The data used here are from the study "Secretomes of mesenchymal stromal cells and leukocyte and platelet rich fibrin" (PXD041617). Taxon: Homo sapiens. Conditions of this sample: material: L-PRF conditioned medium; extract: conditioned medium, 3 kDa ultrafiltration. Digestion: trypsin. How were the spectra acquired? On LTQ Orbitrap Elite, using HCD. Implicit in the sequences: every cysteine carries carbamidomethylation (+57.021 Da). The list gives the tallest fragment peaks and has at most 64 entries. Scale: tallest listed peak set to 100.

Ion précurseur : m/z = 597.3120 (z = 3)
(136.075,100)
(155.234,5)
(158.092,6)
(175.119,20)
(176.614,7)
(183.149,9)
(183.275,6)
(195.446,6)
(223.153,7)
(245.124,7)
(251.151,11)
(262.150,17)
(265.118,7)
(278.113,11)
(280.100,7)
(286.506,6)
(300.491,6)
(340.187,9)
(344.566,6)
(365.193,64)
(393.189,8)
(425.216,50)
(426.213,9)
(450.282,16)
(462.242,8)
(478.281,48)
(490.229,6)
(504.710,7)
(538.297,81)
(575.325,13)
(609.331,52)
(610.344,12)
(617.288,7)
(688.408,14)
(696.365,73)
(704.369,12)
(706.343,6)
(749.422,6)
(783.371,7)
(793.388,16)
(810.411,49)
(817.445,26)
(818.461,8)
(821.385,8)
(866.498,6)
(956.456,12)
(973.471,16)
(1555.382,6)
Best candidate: LNHLPLEYNSALYSR
Confidence: near certain
Mods: none
Formula: C81H124N22O24
Bond coverage: 12 of 14
Termini: one end was not made by the enzyme
Annotation:
m/z 136.075: immonium Y
m/z 158.092: y1-NH3
m/z 175.119: y1
m/z 223.153: int. HL-CO
m/z 245.124: y2-NH3
m/z 251.151: int. HL
m/z 262.150: y2
m/z 278.113: int. YN
m/z 340.187: int. PLE
m/z 365.193: b3
m/z 425.216: y3
m/z 450.282: a4
m/z 462.242: int. NHLP
m/z 478.281: b4
m/z 538.297: y4
m/z 575.325: b5
m/z 609.331: y5
m/z 617.288: int. PLEYN
m/z 688.408: b6
m/z 696.365: y6
m/z 704.369: y12-H2O^2+
m/z 793.388: y7-NH3
m/z 810.411: y7
m/z 817.445: b7
m/z 956.456: y8-NH3
m/z 973.471: y8